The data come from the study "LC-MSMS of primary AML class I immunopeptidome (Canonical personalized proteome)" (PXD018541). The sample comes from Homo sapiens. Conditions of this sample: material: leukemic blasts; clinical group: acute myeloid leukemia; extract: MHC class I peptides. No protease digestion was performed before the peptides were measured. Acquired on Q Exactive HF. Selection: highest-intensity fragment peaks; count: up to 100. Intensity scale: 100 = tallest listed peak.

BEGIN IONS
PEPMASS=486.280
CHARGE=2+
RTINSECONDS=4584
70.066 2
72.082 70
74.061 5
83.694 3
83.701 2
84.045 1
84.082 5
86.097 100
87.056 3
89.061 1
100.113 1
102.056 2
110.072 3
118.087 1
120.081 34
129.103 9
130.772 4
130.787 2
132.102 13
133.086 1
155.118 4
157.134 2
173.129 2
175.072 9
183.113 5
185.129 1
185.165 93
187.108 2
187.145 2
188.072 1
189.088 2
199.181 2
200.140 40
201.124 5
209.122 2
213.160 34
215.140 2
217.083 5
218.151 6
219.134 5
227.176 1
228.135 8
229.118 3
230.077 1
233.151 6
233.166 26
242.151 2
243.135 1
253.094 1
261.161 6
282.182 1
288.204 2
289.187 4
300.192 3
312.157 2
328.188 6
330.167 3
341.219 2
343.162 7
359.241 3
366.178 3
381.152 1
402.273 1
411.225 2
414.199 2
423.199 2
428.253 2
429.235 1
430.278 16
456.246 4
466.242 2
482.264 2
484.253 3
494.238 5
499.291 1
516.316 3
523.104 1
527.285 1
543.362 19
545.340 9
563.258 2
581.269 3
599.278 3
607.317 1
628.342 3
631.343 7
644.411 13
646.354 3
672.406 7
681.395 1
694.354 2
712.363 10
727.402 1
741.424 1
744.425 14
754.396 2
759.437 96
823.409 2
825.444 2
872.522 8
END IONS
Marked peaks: 218.15 -> y2 +KA | 289.19 -> y3 +A | 402.27 -> y4 +I | 516.32 -> y5 +N | 631.34 -> y6 +D | 744.43 -> y7 +L | 228.14 -> b2 +NL | 341.22 -> b3 +L | 456.25 -> b4 +D | 201.12 -> y2-NH3 | 499.29 -> y5-NH3 | 727.40 -> y7-NH3 | 87.06 -> a1 | 200.14 -> a2 | 428.25 -> a4 | 343.16 -> LDN internal | 414.20 -> DNIA internal | 84.08 -> imm K-NH3 | 86.10 -> imm L/I
Putative peptide: NLLDNIAKA, 99%
Formula: C42H74N12O14; Theoretical neutral mass: 970.5447 Da; Matched intensity: 26%; Bonds covered: 6 of 8; Protein match: Mediator of RNA polymerase II transcription subunit 12-like protein (MED12L, Q86YW9); Protein positions: 1351-1359; Organism: Homo sapiens; Order not shown by the fragments: N1-L2, K8-A9
Probable second peptide in the scan: VLSELAARL, 2+, precursor 486.30. Ions: 132.10 -> y1 | 213.16 -> b2 | 288.20 -> y2 | 300.19 -> b3 | 359.24 -> y3 | 429.24 -> b4 | 430.28 -> y4 | 543.36 -> y5 | 672.41 -> y6 | 759.44 -> y7 | 872.52 -> y8